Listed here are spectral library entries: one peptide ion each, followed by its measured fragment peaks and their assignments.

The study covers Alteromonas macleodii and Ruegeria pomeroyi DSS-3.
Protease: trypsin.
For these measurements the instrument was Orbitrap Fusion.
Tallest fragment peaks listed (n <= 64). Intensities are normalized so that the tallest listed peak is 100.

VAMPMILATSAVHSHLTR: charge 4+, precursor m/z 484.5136
153.102 → 28 b2-H2O+ | 155.081 → 21 | 157.133 → 81
158.093 → 17 y1-NH3+ | 159.092 → 51 | 170.060 → 51
171.112 → 56 b2+ | 175.119 → 86 y1+ | 185.128 → 44
200.103 → 25 | 201.106 → 57 | 201.124 → 27
217.137 → 17 | 221.642 → 22 | 225.099 → 17
229.100 → 84 | 242.114 → 30 | 246.156 → 17
253.093 → 21 | 288.203 → 22 | 303.203 → 18
313.151 → 24 | 338.674 → 27 | 342.184 → 44 internal-PMI
366.698 → 19 y6-H2O++ | 370.165 → 23 | 375.235 → 17
375.703 → 57 y6++ | 389.251 → 17 y3+ | 399.206 → 34 b4+
404.228 → 23 | 425.244 → 24 | 442.277 → 50
446.276 → 18 | 454.250 → 17 | 460.758 → 28 y8++
475.263 → 70 | 488.278 → 29 | 504.273 → 38 y9++
512.289 → 26 | 513.314 → 25 | 517.336 → 27
526.310 → 35 y4+ | 530.245 → 22 b5+ | 534.232 → 20
554.797 → 59 y10++ | 581.306 → 31 y11-H2O++ | 584.349 → 37
590.315 → 72 y11++ | 591.248 → 80 | 613.341 → 95 y5+
632.360 → 61 | 643.331 → 27 b6+ | 646.858 → 24 y12++
676.339 → 47 | 697.436 → 27 | 704.332 → 64
745.448 → 37 | 750.398 → 100 y6+ | 774.879 → 19
812.466 → 31 | 849.463 → 29 y7+ | 920.497 → 19 y8+
1007.546 → 22 y9+
ID confidence: very high, 99%

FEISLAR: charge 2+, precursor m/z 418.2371
157.108 → 2 y1-H2O+ | 157.133 → 5 internal-LA-CO | 158.093 → 16 y1-NH3+
159.076 → 5 | 173.129 → 8 internal-IS-CO | 175.119 → 83 y1+
177.102 → 13 | 183.113 → 5 internal-IS-H2O | 185.128 → 3 internal-LA
185.164 → 2 | 186.091 → 15 | 187.070 → 3
187.144 → 2 | 197.128 → 6 | 199.180 → 27
201.123 → 32 internal-IS | 204.101 → 2 | 205.097 → 16
215.114 → 2 | 215.138 → 2 | 227.066 → 10
227.175 → 5 | 229.131 → 12 y2-NH3+ | 246.156 → 10 y2+
249.123 → 78 a2+ | 255.145 → 3 | 257.160 → 5
263.104 → 2 | 272.172 → 10 | 274.187 → 2
277.118 → 39 b2+ | 288.202 → 2 | 290.145 → 30
296.197 → 6 | 303.177 → 19 | 312.155 → 5 internal-EIS-H2O
314.157 → 5 | 320.124 → 10 | 330.165 → 2 internal-EIS
333.189 → 2 | 342.213 → 3 y3-NH3+ | 359.239 → 7 y3+
385.214 → 3 | 385.256 → 5 | 405.172 → 2
421.254 → 6 | 429.246 → 2 y4-NH3+ | 446.272 → 60 y4+
461.247 → 5 | 472.249 → 2 | 478.278 → 61
482.153 → 5 | 541.345 → 6 y5-H2O+ | 542.337 → 5
552.245 → 2 | 559.356 → 100 y5+ | 591.360 → 8
592.353 → 2 | 609.262 → 36 | 649.356 → 2
670.384 → 6 y6-H2O+ | 688.397 → 36 y6+ | 706.389 → 6
722.342 → 14
ID confidence: very high, 99%

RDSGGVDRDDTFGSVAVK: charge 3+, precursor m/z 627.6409
171.112 → 3 internal-VA | 175.119 → 5 | 207.113 → 3
228.170 → 4 y2-H2O+ | 246.181 → 25 y2+ | 255.108 → 3 b2-NH3+
272.135 → 12 b2+ | 317.218 → 12 y3+ | 350.134 → 2
422.207 → 3 b8++ | 430.721 → 2 | 431.211 → 6
460.205 → 2 | 473.208 → 3 b5+ | 479.721 → 15 b9++
483.212 → 3 | 488.729 → 3 | 489.219 → 3
528.722 → 4 b10-NH3++ | 537.234 → 40 b10++ | 544.280 → 2 a6+
560.336 → 3 y6+ | 572.278 → 4 b6+ | 578.753 → 3 b11-H2O++
579.247 → 3 b11-NH3++ | 587.756 → 12 b11++ | 597.811 → 5 y11++
621.640 → 4 precursor-H2O+++ | 621.966 → 10 precursor-NH3+++ | 661.294 → 5 b12++
681.291 → 2 b13-NH3++ | 687.305 → 17 b7+ | 689.801 → 19 b13++
704.323 → 4 | 707.406 → 3 y7+ | 710.311 → 3
710.807 → 6 | 711.312 → 6 | 716.303 → 2
719.321 → 9 | 724.312 → 32 b14-H2O++ | 733.317 → 57 b14++
759.843 → 3 | 760.342 → 5 | 767.842 → 3
768.854 → 38 | 773.847 → 8 b15-H2O++ | 782.358 → 6
782.853 → 53 b15++ | 795.862 → 2 | 796.365 → 5
804.373 → 32 | 808.455 → 5 y8+ | 809.360 → 3 b16-H2O++
809.857 → 6 b16-NH3++ | 818.370 → 100 b16++ | 824.467 → 4
845.393 → 2 | 853.907 → 16 y17-H2O++ | 867.905 → 24 b17++
876.418 → 2 | 876.914 → 4 | 949.436 → 2
1364.601 → 3
ID confidence: very high, 99%

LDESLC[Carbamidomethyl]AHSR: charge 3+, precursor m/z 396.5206
157.133 → 8 | 158.092 → 8 y1-NH3+ | 167.081 → 11
171.076 → 6 | 173.128 → 26 | 175.119 → 30 y1+
181.061 → 17 | 183.113 → 26 | 189.087 → 4 internal-ES-CO
199.071 → 16 internal-ES-H2O | 199.180 → 4 | 200.107 → 4 y3++
201.123 → 35 a2+ | 209.103 → 6 internal-AH | 217.082 → 43 internal-ES
225.098 → 3 internal-HS | 229.118 → 18 b2+ | 233.095 → 5
245.076 → 41 internal-DE | 245.125 → 3 y2-NH3+ | 260.197 → 3
262.151 → 31 y2+ | 272.123 → 3 | 274.123 → 3 internal-LC[Carbamidomethyl]
288.203 → 9 | 296.087 → 4 | 307.129 → 4 y5-NH3++
312.154 → 5 | 314.098 → 27 internal-DES-H2O | 315.642 → 21 y5++
332.108 → 20 internal-DES | 369.134 → 4 internal-C[Carbamidomethyl]AH | 372.184 → 14 y6++
382.182 → 7 y3-NH3+ | 386.218 → 4 | 386.717 → 6
399.210 → 36 y3+ | 415.699 → 13 y7++ | 427.182 → 4 b4-H2O+
434.216 → 4 | 453.220 → 3 y4-NH3+ | 462.213 → 4
470.247 → 58 y4+ | 471.216 → 7 y8-H2O++ | 480.221 → 4 y8++
497.284 → 5 | 530.343 → 4 | 531.312 → 5
534.267 → 3 | 537.734 → 4 y9++ | 545.308 → 3
561.297 → 4 | 562.301 → 4 | 568.321 → 7
604.323 → 4 | 612.265 → 4 y5-H2O+ | 613.250 → 9 y5-NH3+
630.277 → 100 y5+ | 660.356 → 4 | 675.369 → 3
676.370 → 6 | 743.360 → 27 y6+ | 813.372 → 3 y7-NH3+
830.393 → 39 y7+
ID confidence: very high, 99%

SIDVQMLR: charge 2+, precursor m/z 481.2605
157.133 → 1 | 158.092 → 2 y1-NH3+ | 173.065 → 1
173.128 → 100 a2+ | 175.119 → 13 y1+ | 187.107 → 8 internal-DV-CO
201.123 → 15 b2+ | 215.102 → 3 internal-DV | 217.136 → 1 internal-ML-CO
228.134 → 2 internal-VQ | 229.118 → 2 internal-ID | 245.132 → 1 internal-ML
260.106 → 1 internal-QM | 271.176 → 3 y2-NH3+ | 288.202 → 3 y2+
316.150 → 13 b3+ | 343.161 → 9 internal-DVQ | 402.216 → 3 y3-NH3+
419.243 → 7 y3+ | 474.200 → 3 internal-DVQM | 512.265 → 1
529.292 → 2 y4-H2O+ | 530.277 → 4 y4-NH3+ | 547.301 → 17 y4+
646.369 → 22 y5+ | 691.340 → 2 | 743.385 → 2 y6-H2O+
744.372 → 3 y6-NH3+ | 761.396 → 78 y6+ | 861.447 → 2
ID confidence: very high, 99%